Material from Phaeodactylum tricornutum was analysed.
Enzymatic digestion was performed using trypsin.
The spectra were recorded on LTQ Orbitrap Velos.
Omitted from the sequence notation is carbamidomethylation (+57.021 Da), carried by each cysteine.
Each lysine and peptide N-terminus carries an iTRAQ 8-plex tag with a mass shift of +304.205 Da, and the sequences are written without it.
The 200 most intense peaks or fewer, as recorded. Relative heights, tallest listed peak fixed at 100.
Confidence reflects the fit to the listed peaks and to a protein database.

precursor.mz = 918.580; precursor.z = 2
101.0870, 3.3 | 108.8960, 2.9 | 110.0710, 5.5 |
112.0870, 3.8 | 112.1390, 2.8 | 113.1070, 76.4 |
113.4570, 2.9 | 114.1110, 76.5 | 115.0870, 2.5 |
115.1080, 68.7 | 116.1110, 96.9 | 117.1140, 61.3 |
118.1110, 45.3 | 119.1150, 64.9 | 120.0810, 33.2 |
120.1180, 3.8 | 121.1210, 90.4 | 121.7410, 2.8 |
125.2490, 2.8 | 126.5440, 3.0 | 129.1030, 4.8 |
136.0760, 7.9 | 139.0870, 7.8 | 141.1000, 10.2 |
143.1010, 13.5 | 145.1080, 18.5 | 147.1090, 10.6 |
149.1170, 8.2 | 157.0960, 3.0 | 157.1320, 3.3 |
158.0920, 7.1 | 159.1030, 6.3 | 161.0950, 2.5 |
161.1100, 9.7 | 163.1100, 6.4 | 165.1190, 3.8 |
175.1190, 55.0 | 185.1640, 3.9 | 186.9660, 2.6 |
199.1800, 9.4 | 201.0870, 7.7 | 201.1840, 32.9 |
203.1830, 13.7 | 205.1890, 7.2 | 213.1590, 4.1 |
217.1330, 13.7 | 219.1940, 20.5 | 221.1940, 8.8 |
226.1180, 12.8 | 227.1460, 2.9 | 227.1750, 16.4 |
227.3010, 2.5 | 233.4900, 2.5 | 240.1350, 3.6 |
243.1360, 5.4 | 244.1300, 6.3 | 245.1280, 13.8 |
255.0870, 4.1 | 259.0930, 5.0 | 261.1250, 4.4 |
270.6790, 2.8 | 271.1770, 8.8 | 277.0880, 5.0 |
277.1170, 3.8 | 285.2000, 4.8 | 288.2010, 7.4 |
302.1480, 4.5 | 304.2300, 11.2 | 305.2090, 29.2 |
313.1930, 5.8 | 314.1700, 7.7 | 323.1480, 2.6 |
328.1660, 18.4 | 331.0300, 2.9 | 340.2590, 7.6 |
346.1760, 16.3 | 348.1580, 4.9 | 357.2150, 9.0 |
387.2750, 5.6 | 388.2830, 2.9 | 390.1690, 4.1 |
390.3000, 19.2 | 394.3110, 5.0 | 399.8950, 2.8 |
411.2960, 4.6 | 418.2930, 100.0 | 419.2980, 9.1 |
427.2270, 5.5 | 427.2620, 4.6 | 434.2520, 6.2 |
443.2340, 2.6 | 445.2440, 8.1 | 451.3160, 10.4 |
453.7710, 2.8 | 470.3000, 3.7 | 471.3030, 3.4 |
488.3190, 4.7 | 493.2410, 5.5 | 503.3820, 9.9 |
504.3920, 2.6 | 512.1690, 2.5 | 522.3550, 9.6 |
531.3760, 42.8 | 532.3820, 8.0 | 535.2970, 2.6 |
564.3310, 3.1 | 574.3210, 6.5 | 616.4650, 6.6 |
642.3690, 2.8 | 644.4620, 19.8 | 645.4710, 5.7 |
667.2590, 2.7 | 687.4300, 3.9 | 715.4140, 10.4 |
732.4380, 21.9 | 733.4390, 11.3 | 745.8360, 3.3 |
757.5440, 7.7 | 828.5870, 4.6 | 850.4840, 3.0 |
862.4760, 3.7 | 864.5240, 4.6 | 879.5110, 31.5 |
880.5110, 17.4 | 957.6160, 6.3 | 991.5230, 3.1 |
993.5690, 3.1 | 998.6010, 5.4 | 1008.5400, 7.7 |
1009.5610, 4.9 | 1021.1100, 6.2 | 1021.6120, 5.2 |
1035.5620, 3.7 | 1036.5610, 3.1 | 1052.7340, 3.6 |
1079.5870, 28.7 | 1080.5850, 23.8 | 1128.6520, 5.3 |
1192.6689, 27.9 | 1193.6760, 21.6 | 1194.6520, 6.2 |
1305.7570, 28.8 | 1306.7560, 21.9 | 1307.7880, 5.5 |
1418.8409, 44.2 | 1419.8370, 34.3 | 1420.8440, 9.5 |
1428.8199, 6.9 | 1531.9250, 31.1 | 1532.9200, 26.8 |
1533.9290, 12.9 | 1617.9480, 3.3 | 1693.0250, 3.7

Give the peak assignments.
175.12 is y1; 288.20 is y2; 387.28 is y3; 488.32 is y4; 732.44 is y6; 879.51 is y7; 1008.54 is y8; 1079.59 is y9; 1192.67 is y10; 1305.76 is y11; 1418.84 is y12; 418.29 is b1; 531.38 is b2; 644.46 is b3; 757.54 is b4; 828.59 is b5; 957.62 is b6; 158.09 is y1-NH3; 271.18 is y2-NH3; 470.30 is y4-H2O; 715.41 is y6-NH3; 862.48 is y7-NH3; 991.52 is y8-NH3; 390.30 is a1; 503.38 is a2; 616.47 is a3; 185.16 is internal VL-CO; 199.18 is internal LL-CO; 201.09 is internal AE; 213.16 is internal VL; 217.13 is internal FP-CO; 227.18 is internal LL; 245.13 is internal FP; 277.12 is internal EF; 314.17 is internal IAE; 328.17 is internal PFT-H2O; 340.26 is internal LLI; 346.18 is internal PFT; 411.30 is internal LLIA; 445.24 is internal PFTV; 493.24 is internal FPFT; 112.09 is immonium R-NH3; 305.21 is cleaved tag; 113.11 is tag reporter; 114.11 is tag reporter; 115.11 is tag reporter; 116.11 is tag reporter; 117.11 is tag reporter; 118.11 is tag reporter; 119.12 is tag reporter; 120.12 is tag reporter; 121.12 is tag reporter; 419.30 is b1 isotope; 532.38 is b2 isotope; 645.47 is b3 isotope; 733.44 is y6 isotope; 880.51 is y7 isotope; 1080.59 is y9 isotope; 1193.68 is y10 isotope; 1306.76 is y11 isotope; 1419.84 is y12 isotope; 1420.84 is y12 2nd isotope

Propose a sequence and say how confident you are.
ILLIAEFPFTVLR (highly likely)

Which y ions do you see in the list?
y1, y2, y3, y4, y6, y7, y8, y9, y10, y11 and y12.

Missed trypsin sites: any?
None present.

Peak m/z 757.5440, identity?
The peak at m/z 757.5440 is the ion b4, which here means the first 4 residues (ILLI), charge 1+.